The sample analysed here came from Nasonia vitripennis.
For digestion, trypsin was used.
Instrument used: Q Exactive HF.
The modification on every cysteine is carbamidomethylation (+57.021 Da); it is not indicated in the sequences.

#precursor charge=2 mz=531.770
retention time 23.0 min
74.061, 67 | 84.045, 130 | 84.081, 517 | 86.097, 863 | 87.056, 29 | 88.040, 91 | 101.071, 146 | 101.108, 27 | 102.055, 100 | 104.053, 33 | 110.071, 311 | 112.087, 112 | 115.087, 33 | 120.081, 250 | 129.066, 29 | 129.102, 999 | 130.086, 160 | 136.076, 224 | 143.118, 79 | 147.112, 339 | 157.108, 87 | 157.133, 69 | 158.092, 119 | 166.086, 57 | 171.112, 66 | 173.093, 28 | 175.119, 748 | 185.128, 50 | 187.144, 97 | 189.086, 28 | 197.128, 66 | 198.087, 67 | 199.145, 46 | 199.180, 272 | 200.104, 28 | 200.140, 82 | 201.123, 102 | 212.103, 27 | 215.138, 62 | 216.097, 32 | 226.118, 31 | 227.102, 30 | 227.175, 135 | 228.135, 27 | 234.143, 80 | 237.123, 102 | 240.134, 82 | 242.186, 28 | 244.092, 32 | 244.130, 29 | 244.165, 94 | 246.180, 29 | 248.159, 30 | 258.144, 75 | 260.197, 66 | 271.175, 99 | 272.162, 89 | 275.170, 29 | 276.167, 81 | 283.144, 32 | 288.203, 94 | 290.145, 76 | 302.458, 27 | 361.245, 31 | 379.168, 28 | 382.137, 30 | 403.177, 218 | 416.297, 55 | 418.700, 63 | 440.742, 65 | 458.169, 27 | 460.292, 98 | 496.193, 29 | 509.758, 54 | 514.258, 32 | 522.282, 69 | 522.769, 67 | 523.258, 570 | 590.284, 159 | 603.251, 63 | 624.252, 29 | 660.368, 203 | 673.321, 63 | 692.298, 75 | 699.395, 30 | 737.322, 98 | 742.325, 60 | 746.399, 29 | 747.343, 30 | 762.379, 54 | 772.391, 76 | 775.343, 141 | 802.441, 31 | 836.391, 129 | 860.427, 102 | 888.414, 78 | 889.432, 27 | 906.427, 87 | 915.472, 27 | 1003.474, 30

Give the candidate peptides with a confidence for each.
1. RMDAETALR | 0.98

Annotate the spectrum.
imm(T) (74.06), imm(E-H2O) (84.05), imm(L/I) (86.10), imm(D) (88.04), imm(E) (102.06), imm(M) (104.05), imm(R-NH3) (112.09), y1-H2O (157.11), y1-NH3 (158.09), y1 (175.12), y2-NH3 (271.18), y2 (288.20), b7-H2O²⁺ (379.17), b3 (403.18), y4 (460.29), precursor-H2O²⁺ (522.77), precursor-NH3²⁺ (523.26), b5 (603.25), y6 (660.37), a7 (747.34), b7 (775.34), a8 (860.43), b8 (888.41), y8 (906.43)

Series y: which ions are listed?
y1, y2, y4, y6 and y8.